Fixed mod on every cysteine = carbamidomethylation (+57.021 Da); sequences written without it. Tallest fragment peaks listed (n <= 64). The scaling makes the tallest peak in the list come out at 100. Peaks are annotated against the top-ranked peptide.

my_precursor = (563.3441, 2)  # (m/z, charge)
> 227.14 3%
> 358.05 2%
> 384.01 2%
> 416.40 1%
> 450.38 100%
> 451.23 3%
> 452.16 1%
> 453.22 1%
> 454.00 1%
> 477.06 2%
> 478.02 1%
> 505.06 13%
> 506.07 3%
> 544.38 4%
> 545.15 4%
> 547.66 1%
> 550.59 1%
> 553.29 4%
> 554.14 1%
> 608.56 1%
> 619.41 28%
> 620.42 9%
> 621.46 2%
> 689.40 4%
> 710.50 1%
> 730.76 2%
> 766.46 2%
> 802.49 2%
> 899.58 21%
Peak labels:
689.40 → y5
802.49 → y6
899.58 → y7
450.38 → y7(2+)
227.14 → b2
First choice: ILPICLQLR
Confidence: 98%
Mods: only the fixed ones
Molecular formula: C51H92N14O12S
Theoretical neutral mass: 1124.6740 Da
Error: -0.3 ppm
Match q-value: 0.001

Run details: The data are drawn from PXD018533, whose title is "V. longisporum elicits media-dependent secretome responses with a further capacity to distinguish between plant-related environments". The sample under study is from Verticillium longisporum. Conditions of this sample: strain: Vl43; material: culture supernatant (exoproteome); medium: simulated xylem medium; time: 4 days in test medium after 4 days pre-culture. The proteins underwent trypsin digestion. Data were collected with CID fragmentation on LTQ Orbitrap Velos. MS2 resolution: low (0.5 m/z tolerance).